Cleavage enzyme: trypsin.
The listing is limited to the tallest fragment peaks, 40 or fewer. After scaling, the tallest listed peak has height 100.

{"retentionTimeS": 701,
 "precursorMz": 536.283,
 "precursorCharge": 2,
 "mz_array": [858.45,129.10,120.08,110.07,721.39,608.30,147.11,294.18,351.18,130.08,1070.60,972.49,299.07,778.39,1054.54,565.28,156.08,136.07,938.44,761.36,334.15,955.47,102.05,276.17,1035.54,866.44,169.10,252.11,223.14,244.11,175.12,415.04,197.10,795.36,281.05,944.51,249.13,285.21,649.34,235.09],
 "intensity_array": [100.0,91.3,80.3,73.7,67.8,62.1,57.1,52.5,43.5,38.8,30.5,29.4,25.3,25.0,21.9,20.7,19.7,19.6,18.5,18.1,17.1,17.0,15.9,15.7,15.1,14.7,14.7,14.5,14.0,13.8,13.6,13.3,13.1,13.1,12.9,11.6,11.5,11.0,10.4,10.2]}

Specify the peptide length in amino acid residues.
9 amino acid residues.

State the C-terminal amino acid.
Lysine (K).

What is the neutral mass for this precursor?
First m/z − 1.00728, then × 2: 1070.551 Da.

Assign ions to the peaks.
102.05 = immonium E, 110.07 = immonium H, 120.08 = immonium F, 147.11 = y1, 294.18 = y2, 334.15 = b3-NH3, 351.18 = b3, 608.30 = y5, 649.34 = b6, 721.39 = y6, 761.36 = b7-NH3, 778.39 = b7, 858.45 = y7, 955.47 = y8-NH3, 972.49 = y8

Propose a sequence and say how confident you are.
1. VNHLANEFK, probability 99%

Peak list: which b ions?
b3, b6 and b7.